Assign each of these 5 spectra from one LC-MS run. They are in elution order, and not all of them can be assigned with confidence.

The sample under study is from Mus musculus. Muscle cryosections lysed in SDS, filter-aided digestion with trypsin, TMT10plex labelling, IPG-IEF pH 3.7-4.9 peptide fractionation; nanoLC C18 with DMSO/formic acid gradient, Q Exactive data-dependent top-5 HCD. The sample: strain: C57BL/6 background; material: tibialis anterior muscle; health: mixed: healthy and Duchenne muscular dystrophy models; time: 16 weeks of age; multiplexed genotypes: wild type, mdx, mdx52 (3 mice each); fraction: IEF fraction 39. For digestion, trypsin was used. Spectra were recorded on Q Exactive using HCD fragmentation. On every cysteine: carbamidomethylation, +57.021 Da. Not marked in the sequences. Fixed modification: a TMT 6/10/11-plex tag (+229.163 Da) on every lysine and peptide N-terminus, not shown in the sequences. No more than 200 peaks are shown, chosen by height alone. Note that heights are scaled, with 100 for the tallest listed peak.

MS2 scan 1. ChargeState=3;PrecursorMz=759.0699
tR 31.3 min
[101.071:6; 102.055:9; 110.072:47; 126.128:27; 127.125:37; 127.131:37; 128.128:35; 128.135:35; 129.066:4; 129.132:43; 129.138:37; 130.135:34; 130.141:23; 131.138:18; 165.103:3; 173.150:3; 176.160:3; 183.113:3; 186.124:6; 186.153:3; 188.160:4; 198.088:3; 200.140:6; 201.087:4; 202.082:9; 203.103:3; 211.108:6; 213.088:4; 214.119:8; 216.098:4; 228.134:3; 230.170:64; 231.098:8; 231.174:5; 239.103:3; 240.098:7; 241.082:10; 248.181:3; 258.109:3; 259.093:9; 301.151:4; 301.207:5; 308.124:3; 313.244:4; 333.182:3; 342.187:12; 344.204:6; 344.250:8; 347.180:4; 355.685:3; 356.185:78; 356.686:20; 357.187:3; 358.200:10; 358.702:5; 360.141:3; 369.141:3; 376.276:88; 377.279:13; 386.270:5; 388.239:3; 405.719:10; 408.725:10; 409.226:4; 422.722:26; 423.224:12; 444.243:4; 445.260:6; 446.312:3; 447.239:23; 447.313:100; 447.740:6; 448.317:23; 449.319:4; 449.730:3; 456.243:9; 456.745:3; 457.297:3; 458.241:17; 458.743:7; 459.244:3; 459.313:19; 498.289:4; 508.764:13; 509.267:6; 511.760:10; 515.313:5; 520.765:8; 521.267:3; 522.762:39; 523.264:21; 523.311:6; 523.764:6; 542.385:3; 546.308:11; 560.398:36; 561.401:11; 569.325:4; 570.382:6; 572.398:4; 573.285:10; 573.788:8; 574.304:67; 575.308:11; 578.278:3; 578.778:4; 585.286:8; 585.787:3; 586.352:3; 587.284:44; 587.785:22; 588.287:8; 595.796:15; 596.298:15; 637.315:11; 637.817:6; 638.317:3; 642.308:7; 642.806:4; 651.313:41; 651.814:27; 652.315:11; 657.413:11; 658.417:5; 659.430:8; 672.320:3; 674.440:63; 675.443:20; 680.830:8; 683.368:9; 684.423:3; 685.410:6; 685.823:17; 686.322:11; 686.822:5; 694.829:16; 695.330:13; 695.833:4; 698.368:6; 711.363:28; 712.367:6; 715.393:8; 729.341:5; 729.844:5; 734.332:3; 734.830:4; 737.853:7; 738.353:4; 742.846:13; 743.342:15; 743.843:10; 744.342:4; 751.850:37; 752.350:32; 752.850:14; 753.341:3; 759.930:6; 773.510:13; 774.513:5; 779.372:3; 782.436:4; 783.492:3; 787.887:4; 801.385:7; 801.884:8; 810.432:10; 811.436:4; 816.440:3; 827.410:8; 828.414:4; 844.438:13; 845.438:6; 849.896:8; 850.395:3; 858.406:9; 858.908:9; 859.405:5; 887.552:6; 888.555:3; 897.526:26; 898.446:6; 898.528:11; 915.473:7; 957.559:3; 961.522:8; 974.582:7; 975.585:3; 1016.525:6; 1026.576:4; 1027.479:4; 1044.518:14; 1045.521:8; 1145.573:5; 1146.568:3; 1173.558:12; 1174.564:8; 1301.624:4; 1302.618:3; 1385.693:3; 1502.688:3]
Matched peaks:
* 376.28 = y1
* 447.31 = y2
* 560.40 = y3
* 674.44 = y4
* 773.51 = y5
* 887.55 = y6
* 974.58 = y7
* 386.27 = b1
* 515.31 = b2
* 586.35 = b3
* 715.39 = b4
* 358.20 = b4++
* 844.44 = b5
* 422.72 = b5++
* 915.47 = b6
* 458.24 = b6++
* 1044.52 = b7
* 522.76 = b7++
* 1173.56 = b8
* 587.28 = b8++
* 1301.62 = b9
* 651.31 = b9++
* 694.83 = b10++
* 1502.69 = b11
* 751.85 = b11++
* 801.39 = b12++
* 858.41 = b13++
* 542.39 = y3-H2O
* 657.41 = y4-NH3
* 957.56 = y7-NH3
* 498.29 = b2-NH3
* 569.33 = b3-NH3
* 698.37 = b4-NH3
* 827.41 = b5-NH3
* 898.45 = b6-NH3
* 449.73 = b6-NH3++
* 578.28 = b8-H2O++
* 642.31 = b9-H2O++
* 685.82 = b10-H2O++
* 742.85 = b11-H2O++
* 743.34 = b11-NH3++
* 849.90 = b13-NH3++
* 816.44 = a5
* 1016.53 = a7
* 186.12 = internal NV-CO
* 198.09 = internal QS-H2O
* 200.14 = internal NL-CO
* 201.09 = internal Q[Deamidated]A
* 202.08 = internal SN
* 214.12 = internal NV
* 216.10 = internal QS
* 228.13 = internal NL
* 231.10 = internal EE-CO
* 240.10 = internal EQ-H2O
* 241.08 = internal EE-H2O
* 258.11 = internal EQ
* 259.09 = internal EE
* 301.15 = internal SNV
* 101.07 = immonium Q
* 102.06 = immonium E
* 230.17 = cleaved tag
* 126.13 = reporter
* 127.13 = reporter
* 127.13 = reporter
* 128.13 = reporter
* 128.14 = reporter
* 129.13 = reporter
* 129.14 = reporter
* 130.14 = reporter
* 130.14 = reporter
* 131.14 = reporter
* 231.17 = cleaved tag 13C
* 358.70 = b4++ 13C
* 377.28 = y1 13C
* 423.22 = b5++ 13C
* 448.32 = y2 13C
* 449.32 = y2 13C2
* 458.74 = b6++ 13C
* 459.24 = b6++ 13C2
* 523.26 = b7++ 13C
* 523.76 = b7++ 13C2
* 561.40 = y3 13C
* 578.78 = b8-H2O++ 13C
* 587.79 = b8++ 13C
* 588.29 = b8++ 13C2
* 642.81 = b9-H2O++ 13C
* 651.81 = b9++ 13C
* 652.32 = b9++ 13C2
* 658.42 = y4-NH3 13C
* 675.44 = y4 13C
* 686.32 = b10-H2O++ 13C
* 686.82 = b10-H2O++ 13C2
* 695.33 = b10++ 13C
* 695.83 = b10++ 13C2
* 743.84 = b11-NH3++ 13C
* 744.34 = b11-NH3++ 13C2
* 752.35 = b11++ 13C
* 752.85 = b11++ 13C2
* 774.51 = y5 13C
* 801.88 = b12++ 13C
* 828.41 = b5-NH3 13C
* 845.44 = b5 13C
* 850.40 = b13-NH3++ 13C
* 858.91 = b13++ 13C
* 859.41 = b13++ 13C2
* 888.56 = y6 13C
* 975.59 = y7 13C
* 1045.52 = b7 13C
* 1174.56 = b8 13C
* 1302.62 = b9 13C
Interpretation: RQ[Deamidated]AEEAEEQSNVNLAK
Match confidence: very strong, 99%
Intensity explained: 67%
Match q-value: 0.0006
Stretches of unproven order: none

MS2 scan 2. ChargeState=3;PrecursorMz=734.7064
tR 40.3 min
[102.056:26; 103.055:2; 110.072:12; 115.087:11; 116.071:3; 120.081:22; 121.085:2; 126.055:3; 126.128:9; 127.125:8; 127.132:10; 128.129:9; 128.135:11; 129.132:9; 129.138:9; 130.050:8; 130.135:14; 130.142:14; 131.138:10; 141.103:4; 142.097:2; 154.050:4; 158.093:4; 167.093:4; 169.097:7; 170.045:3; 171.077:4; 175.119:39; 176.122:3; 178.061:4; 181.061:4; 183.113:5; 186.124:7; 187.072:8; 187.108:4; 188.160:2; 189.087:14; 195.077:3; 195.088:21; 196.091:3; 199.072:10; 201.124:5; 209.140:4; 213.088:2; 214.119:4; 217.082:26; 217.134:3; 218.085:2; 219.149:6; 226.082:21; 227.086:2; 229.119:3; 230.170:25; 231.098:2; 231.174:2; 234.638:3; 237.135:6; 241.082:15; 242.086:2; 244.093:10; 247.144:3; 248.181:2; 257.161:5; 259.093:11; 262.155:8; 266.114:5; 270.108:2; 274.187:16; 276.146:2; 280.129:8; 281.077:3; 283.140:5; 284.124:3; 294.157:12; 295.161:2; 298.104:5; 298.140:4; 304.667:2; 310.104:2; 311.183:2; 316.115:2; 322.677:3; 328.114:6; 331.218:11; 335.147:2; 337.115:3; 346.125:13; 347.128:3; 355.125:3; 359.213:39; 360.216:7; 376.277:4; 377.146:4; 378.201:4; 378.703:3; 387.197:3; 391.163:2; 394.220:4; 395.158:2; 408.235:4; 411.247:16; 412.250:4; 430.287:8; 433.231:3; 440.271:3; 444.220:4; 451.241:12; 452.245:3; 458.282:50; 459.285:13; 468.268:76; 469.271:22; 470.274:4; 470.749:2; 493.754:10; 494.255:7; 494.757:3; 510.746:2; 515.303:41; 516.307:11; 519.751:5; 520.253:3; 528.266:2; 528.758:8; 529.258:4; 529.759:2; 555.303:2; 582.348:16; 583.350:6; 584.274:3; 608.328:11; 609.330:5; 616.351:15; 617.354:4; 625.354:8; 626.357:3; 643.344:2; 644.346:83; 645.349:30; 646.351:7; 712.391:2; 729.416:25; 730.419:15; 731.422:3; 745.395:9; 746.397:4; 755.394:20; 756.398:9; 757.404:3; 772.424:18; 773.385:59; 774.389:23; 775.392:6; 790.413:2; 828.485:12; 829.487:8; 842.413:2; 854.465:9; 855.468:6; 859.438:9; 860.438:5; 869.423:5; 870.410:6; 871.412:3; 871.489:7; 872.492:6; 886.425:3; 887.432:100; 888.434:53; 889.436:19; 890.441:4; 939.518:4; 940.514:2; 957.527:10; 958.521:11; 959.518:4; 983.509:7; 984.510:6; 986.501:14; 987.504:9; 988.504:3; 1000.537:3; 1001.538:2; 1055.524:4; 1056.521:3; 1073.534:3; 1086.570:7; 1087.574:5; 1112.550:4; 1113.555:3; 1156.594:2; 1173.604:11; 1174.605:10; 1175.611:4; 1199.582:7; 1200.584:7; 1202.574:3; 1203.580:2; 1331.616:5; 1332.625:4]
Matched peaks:
* 175.12 = y1
* 274.19 = y2
* 411.25 = y3
* 468.27 = y4
* 234.64 = y4++
* 625.35 = y5
* 772.42 = y6
* 871.49 = y7
* 1000.54 = y8
* 359.21 = b1
* 458.28 = b2
* 515.30 = b3
* 644.35 = b4
* 773.39 = b5
* 887.43 = b6
* 986.50 = b7
* 1073.53 = b8
* 1202.57 = b9
* 1331.62 = b10
* 158.09 = y1-NH3
* 257.16 = y2-NH3
* 394.22 = y3-NH3
* 451.24 = y4-NH3
* 608.33 = y5-NH3
* 304.67 = y5-NH3++
* 755.39 = y6-NH3
* 378.20 = y6-NH3++
* 854.47 = y7-NH3
* 983.51 = y8-NH3
* 1112.55 = y9-NH3
* 1199.58 = y10-NH3
* 440.27 = b2-H2O
* 869.42 = b6-H2O
* 870.41 = b6-NH3
* 1055.52 = b8-H2O
* 331.22 = a1
* 430.29 = a2
* 616.35 = a4
* 745.40 = a5
* 859.44 = a6
* 167.09 = internal GH-CO
* 169.10 = internal VS-H2O
* 186.12 = internal NV-CO
* 187.07 = internal GE
* 187.11 = internal VS
* 189.09 = internal SE-CO
* 195.09 = internal GH
* 199.07 = internal SE-H2O
* 201.12 = internal EV-CO
* 209.14 = internal HV-CO
* 214.12 = internal NV
* 217.08 = internal SE
* 219.15 = internal VF-CO
* 226.08 = internal EN-H2O
* 229.12 = internal EV
* 231.10 = internal EE-CO
* 237.14 = internal HV
* 241.08 = internal EE-H2O
* 244.09 = internal EN
* 247.14 = internal VF
* 259.09 = internal EE
* 294.16 = internal GHV
* 298.10 = internal GEE-H2O
* 316.12 = internal GEE
* 328.11 = internal SEE-H2O
* 346.13 = internal SEE
* 102.06 = immonium E
* 110.07 = immonium H
* 120.08 = immonium F
* 230.17 = cleaved tag
* 126.13 = reporter
* 127.13 = reporter
* 127.13 = reporter
* 128.13 = reporter
* 128.14 = reporter
* 129.13 = reporter
* 129.14 = reporter
* 130.14 = reporter
* 130.14 = reporter
* 131.14 = reporter
* 121.09 = immonium F 13C
* 176.12 = y1 13C
* 196.09 = internal GH 13C
* 218.09 = internal SE 13C
* 227.09 = internal EN-H2O 13C
* 231.17 = cleaved tag 13C
* 242.09 = internal EE-H2O 13C
* 295.16 = internal GHV 13C
* 347.13 = internal SEE 13C
* 360.22 = b1 13C
* 378.70 = y6-NH3++ 13C
* 412.25 = y3 13C
* 452.25 = y4-NH3 13C
* 459.29 = b2 13C
* 469.27 = y4 13C
* 470.27 = y4 13C2
* 516.31 = b3 13C
* 609.33 = y5-NH3 13C
* 617.35 = a4 13C
* 626.36 = y5 13C
* 645.35 = b4 13C
* 646.35 = b4 13C2
* 746.40 = a5 13C
* 756.40 = y6-NH3 13C
* 757.40 = y6-NH3 13C2
* 774.39 = b5 13C
* 775.39 = b5 13C2
* 855.47 = y7-NH3 13C
* 860.44 = a6 13C
* 871.41 = b6-NH3 13C
* 872.49 = y7 13C
* 888.43 = b6 13C
* 889.44 = b6 13C2
* 890.44 = b6 13C3
* 984.51 = y8-NH3 13C
* 987.50 = b7 13C
* 988.50 = b7 13C2
* 1001.54 = y8 13C
* 1056.52 = b8-H2O 13C
* 1113.56 = y9-NH3 13C
* 1200.58 = y10-NH3 13C
* 1203.58 = b9 13C
* 1332.63 = b10 13C
Interpretation: EVGEENVSEEVFR[Deamidated]GHVR
Match confidence: strong, 90%
Intensity explained: 80%
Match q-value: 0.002
Stretches of unproven order: none

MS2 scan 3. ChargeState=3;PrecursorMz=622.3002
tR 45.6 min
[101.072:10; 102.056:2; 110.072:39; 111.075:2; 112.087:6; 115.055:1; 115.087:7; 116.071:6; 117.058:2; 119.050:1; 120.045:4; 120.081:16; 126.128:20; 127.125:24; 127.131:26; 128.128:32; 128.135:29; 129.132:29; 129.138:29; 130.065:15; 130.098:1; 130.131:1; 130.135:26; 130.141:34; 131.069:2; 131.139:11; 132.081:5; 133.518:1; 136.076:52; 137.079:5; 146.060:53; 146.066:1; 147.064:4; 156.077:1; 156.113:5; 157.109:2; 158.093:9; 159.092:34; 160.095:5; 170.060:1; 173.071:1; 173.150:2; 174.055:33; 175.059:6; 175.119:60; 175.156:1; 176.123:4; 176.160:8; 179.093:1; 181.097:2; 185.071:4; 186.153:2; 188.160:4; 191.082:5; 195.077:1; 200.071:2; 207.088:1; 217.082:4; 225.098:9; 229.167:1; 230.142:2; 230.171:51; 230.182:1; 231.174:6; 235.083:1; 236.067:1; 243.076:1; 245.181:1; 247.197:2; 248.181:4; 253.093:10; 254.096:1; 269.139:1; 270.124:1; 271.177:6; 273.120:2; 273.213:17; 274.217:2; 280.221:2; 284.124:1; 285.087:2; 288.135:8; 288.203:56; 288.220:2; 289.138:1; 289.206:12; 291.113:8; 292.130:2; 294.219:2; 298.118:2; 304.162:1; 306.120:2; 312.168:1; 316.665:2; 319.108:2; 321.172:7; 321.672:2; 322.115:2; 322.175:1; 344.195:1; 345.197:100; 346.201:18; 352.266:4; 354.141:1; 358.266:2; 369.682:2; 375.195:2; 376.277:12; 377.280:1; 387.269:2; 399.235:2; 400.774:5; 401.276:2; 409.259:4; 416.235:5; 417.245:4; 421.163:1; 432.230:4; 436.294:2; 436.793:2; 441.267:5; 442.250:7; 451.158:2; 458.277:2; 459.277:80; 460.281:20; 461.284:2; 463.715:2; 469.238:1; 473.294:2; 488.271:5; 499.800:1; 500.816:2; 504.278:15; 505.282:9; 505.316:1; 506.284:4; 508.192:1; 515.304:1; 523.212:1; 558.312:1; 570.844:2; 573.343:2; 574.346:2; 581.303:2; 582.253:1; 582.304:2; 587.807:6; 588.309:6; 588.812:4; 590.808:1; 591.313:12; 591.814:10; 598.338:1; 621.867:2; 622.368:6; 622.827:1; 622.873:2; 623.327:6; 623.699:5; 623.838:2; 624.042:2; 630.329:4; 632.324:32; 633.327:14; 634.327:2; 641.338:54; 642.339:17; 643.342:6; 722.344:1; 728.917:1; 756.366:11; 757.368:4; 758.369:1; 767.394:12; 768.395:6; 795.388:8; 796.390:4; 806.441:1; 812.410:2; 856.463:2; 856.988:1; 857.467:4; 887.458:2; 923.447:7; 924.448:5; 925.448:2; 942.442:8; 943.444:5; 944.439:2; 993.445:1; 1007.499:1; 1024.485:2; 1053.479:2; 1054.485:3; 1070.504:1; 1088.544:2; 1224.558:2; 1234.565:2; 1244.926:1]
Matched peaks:
* 175.12 = y1
* 288.20 = y2
* 417.25 = y3
* 504.28 = y4
* 641.34 = y5
* 321.17 = y5++
* 756.37 = y6
* 942.44 = y7
* 1070.50 = y8
* 345.20 = b1
* 442.25 = b2
* 632.32 = b3
* 795.39 = b4
* 923.45 = b5
* 1224.56 = b7
* 157.11 = y1-H2O
* 158.09 = y1-NH3
* 271.18 = y2-NH3
* 399.24 = y3-H2O
* 312.17 = y5-H2O++
* 369.68 = y6-H2O++
* 1053.48 = y8-NH3
* 767.39 = a4
* 207.09 = internal HS-H2O
* 217.08 = internal SE
* 225.10 = internal HS
* 253.09 = internal DH
* 288.14 = internal PW[Trp->Kynurenin]
* 292.13 = internal YQ
* 354.14 = internal HSE
* 101.07 = immonium Q
* 102.06 = immonium E
* 110.07 = immonium H
* 112.09 = immonium R-NH3
* 136.08 = immonium Y
* 159.09 = immonium W
* 230.17 = cleaved tag
* 126.13 = reporter
* 127.13 = reporter
* 127.13 = reporter
* 128.13 = reporter
* 128.14 = reporter
* 129.13 = reporter
* 129.14 = reporter
* 130.13 = reporter
* 130.14 = reporter
* 130.14 = reporter
* 131.14 = reporter
* 111.08 = immonium H 13C
* 137.08 = immonium Y 13C
* 160.10 = immonium W 13C
* 176.12 = y1 13C
* 231.17 = cleaved tag 13C
* 254.10 = internal DH 13C
* 289.14 = internal PW[Trp->Kynurenin] 13C
* 289.21 = y2 13C
* 321.67 = y5++ 13C
* 346.20 = b1 13C
* 505.28 = y4 13C
* 506.28 = y4 13C2
* 633.33 = b3 13C
* 634.33 = b3 13C2
* 642.34 = y5 13C
* 643.34 = y5 13C2
* 757.37 = y6 13C
* 758.37 = y6 13C2
* 768.40 = a4 13C
* 796.39 = b4 13C
* 924.45 = b5 13C
* 925.45 = b5 13C2
* 943.44 = y7 13C
Interpretation: DPW[Trp->Kynurenin]YQWDHSELR
Match confidence: strong, 90%
Intensity explained: 65%
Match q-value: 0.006
Stretches of unproven order: none

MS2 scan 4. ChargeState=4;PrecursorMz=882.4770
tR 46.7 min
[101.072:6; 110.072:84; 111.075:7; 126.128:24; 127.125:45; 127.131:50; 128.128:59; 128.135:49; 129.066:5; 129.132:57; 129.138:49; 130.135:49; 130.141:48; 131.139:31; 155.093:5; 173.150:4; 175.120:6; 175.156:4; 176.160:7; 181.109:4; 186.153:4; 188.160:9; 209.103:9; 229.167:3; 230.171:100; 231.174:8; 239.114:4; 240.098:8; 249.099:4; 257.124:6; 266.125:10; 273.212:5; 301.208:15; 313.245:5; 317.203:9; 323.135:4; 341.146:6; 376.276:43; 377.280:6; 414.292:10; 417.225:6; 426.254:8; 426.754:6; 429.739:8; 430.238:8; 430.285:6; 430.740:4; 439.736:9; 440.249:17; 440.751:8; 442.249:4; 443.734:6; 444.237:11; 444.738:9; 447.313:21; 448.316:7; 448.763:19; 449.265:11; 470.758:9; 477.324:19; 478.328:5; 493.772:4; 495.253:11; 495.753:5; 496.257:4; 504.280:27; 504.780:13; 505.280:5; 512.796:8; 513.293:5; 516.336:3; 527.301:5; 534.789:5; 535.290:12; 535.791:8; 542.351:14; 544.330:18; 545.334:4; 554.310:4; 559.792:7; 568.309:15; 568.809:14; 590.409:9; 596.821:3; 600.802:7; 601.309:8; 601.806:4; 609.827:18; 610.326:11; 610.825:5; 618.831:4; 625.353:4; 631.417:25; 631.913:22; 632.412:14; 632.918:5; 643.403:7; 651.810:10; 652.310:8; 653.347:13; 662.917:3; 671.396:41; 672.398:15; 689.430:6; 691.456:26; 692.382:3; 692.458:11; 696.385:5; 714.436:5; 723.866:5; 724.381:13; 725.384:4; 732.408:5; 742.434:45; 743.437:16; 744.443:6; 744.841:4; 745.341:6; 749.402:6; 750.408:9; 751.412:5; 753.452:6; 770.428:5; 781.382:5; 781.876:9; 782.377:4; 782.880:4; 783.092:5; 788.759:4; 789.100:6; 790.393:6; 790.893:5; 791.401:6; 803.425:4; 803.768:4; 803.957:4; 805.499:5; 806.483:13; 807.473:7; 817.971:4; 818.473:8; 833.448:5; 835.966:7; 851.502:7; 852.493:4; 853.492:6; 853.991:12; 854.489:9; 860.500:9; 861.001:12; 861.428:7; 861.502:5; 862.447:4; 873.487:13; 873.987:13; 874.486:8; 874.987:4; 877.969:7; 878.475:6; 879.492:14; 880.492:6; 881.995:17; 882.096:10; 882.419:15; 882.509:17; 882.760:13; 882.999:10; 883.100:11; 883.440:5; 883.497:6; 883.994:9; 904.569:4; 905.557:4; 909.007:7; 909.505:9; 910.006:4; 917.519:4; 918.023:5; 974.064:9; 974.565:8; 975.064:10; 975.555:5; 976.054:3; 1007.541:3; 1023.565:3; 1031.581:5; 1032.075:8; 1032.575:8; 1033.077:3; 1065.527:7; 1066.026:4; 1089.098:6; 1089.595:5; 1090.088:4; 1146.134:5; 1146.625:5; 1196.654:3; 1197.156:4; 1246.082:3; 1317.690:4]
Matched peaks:
* 376.28 = y1
* 477.32 = y2
* 590.41 = y3
* 691.46 = y4
* 805.50 = y5
* 904.57 = y6
* 631.42 = y7++
* 753.45 = y9++
* 817.97 = y10++
* 853.49 = y11++
* 1032.08 = y14++
* 1146.13 = y16++
* 1196.65 = y17++
* 301.21 = b1
* 414.29 = b2
* 542.35 = b3
* 671.40 = b4
* 742.43 = b5
* 879.49 = b6
* 440.25 = b6++
* 1007.54 = b7
* 504.28 = b7++
* 568.31 = b8++
* 618.83 = b9++
* 790.39 = b12++
* 909.01 = y12-H2O++
* 909.51 = y12-NH3++
* 1023.57 = y14-NH3++
* 559.79 = b8-NH3++
* 609.83 = b9-H2O++
* 724.38 = b11-NH3++
* 273.21 = a1
* 643.40 = a4
* 714.44 = a5
* 877.97 = p-H2O++++
* 181.11 = internal AH-CO
* 209.10 = internal AH
* 257.12 = internal QQ
* 266.13 = internal HQ
* 101.07 = immonium Q
* 110.07 = immonium H
* 230.17 = cleaved tag
* 126.13 = reporter
* 127.13 = reporter
* 127.13 = reporter
* 128.13 = reporter
* 128.14 = reporter
* 129.13 = reporter
* 129.14 = reporter
* 130.14 = reporter
* 130.14 = reporter
* 131.14 = reporter
* 111.08 = immonium H 13C
* 231.17 = cleaved tag 13C
* 377.28 = y1 13C
* 440.75 = b6++ 13C
* 478.33 = y2 13C
* 504.78 = b7++ 13C
* 505.28 = b7++ 13C2
* 568.81 = b8++ 13C
* 610.33 = b9-H2O++ 13C
* 610.83 = b9-H2O++ 13C2
* 672.40 = b4 13C
* 692.46 = y4 13C
* 743.44 = b5 13C
* 744.44 = b5 13C2
* 790.89 = b12++ 13C
* 791.40 = b12++ 13C2
* 818.47 = y10++ 13C
* 853.99 = y11++ 13C
* 854.49 = y11++ 13C2
* 880.49 = b6 13C
* 910.01 = y12-NH3++ 13C
* 1032.58 = y14++ 13C
* 1033.08 = y14++ 13C2
* 1197.16 = y17++ 13C
Interpretation: ALQEAHQQTLDDLQ[Deamidated]AEEDKVNTLTK
Match confidence: weak, 50%
Other possibilities: ALQEAHQQTLDDLQAEEDKVNTLTK selected as M+1 - weak, 40%

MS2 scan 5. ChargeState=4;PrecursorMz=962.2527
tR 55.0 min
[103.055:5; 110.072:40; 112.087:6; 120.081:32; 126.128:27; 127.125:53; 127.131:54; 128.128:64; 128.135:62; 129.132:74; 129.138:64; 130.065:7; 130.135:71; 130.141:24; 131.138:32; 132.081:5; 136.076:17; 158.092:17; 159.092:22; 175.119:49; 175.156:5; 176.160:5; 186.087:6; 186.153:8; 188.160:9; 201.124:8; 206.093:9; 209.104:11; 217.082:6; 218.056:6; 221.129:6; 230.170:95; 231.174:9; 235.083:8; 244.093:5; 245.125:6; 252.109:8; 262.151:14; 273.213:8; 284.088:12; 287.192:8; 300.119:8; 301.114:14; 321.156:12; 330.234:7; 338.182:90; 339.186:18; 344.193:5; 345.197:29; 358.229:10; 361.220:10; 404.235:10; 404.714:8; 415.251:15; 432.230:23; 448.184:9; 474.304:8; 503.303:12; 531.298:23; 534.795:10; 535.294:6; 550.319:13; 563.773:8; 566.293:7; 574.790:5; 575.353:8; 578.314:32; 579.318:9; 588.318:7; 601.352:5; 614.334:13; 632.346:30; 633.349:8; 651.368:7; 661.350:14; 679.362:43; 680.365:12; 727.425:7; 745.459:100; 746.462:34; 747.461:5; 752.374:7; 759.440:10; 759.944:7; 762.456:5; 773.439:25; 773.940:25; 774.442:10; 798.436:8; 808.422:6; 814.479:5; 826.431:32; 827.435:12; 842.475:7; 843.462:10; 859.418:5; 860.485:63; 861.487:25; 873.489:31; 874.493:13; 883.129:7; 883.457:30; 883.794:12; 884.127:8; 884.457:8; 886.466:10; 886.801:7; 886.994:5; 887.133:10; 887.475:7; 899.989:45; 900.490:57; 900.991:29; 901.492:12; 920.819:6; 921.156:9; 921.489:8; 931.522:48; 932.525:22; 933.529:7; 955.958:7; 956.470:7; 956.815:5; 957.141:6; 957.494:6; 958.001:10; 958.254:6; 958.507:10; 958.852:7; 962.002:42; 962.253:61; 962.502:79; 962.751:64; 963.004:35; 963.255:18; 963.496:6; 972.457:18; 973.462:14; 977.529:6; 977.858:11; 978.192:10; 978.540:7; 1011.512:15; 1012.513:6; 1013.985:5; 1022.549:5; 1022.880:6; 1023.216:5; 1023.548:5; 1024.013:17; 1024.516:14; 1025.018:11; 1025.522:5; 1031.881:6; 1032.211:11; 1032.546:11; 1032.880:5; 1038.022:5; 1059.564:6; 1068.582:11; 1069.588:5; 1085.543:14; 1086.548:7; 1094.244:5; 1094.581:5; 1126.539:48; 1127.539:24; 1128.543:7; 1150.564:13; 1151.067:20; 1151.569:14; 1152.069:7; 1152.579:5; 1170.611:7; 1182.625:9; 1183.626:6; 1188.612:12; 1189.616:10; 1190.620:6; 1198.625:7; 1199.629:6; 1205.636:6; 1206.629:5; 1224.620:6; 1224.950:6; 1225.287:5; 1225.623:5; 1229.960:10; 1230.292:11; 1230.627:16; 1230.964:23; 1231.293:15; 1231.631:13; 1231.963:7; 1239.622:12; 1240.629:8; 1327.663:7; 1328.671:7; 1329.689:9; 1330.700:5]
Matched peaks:
* 175.12 = y1
* 338.18 = y2
* 566.29 = y4
* 752.37 = y5
* 972.46 = y7
* 1085.54 = y8
* 1198.63 = y9
* 1327.66 = y10
* 899.99 = y13++
* 957.49 = y14++
* 1150.56 = y17++
* 886.47 = y18+++
* 345.20 = b1
* 432.23 = b2
* 531.30 = b3
* 632.35 = b4
* 873.49 = b6
* 1059.56 = b7
* 1188.61 = b8
* 773.44 = b9++
* 1024.01 = b13++
* 883.13 = b17+++
* 920.82 = b18+++
* 977.53 = b20+++
* 1031.88 = b21+++
* 158.09 = y1-NH3
* 321.16 = y2-NH3
* 614.33 = b4-H2O
* 727.43 = b5-H2O
* 1170.61 = b8-H2O
* 404.24 = a2
* 503.30 = a3
* 962.00 = p++++
* 601.35 = internal GGKE
* 112.09 = immonium R-NH3
* 136.08 = immonium Y
* 159.09 = immonium W
* 230.17 = cleaved tag
* 126.13 = reporter
* 127.13 = reporter
* 127.13 = reporter
* 128.13 = reporter
* 128.14 = reporter
* 129.13 = reporter
* 129.14 = reporter
* 130.14 = reporter
* 130.14 = reporter
* 131.14 = reporter
* 231.17 = cleaved tag 13C
* 339.19 = y2 13C
* 633.35 = b4 13C
* 773.94 = b9++ 13C
* 774.44 = b9++ 13C2
* 874.49 = b6 13C
* 883.46 = b17+++ 13C
* 883.79 = b17+++ 13C2
* 884.13 = b17+++ 13C3
* 886.80 = y18+++ 13C
* 887.13 = y18+++ 13C2
* 887.48 = y18+++ 13C3
* 900.49 = y13++ 13C
* 900.99 = y13++ 13C2
* 901.49 = y13++ 13C3
* 921.16 = b18+++ 13C
* 921.49 = b18+++ 13C2
* 958.00 = y14++ 13C
* 958.51 = y14++ 13C2
* 962.25 = p++++ 13C
* 962.50 = p++++ 13C2
* 962.75 = p++++ 13C3
* 973.46 = y7 13C
* 977.86 = b20+++ 13C
* 978.19 = b20+++ 13C2
* 1024.52 = b13++ 13C
* 1025.02 = b13++ 13C2
* 1025.52 = b13++ 13C3
* 1032.21 = b21+++ 13C
* 1032.55 = b21+++ 13C2
* 1032.88 = b21+++ 13C3
* 1086.55 = y8 13C
* 1151.07 = y17++ 13C
* 1151.57 = y17++ 13C2
* 1152.07 = y17++ 13C3
* 1189.62 = b8 13C
* 1190.62 = b8 13C2
* 1199.63 = y9 13C
* 1328.67 = y10 13C
Interpretation: DSVTLQWEKPECDGGKEILGYWVEYR selected as M+1
Match confidence: very strong, 99%
Intensity explained: 59%
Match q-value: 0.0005
Stretches of unproven order: L5-Q6, P10-C12, G14-K16, V23-E24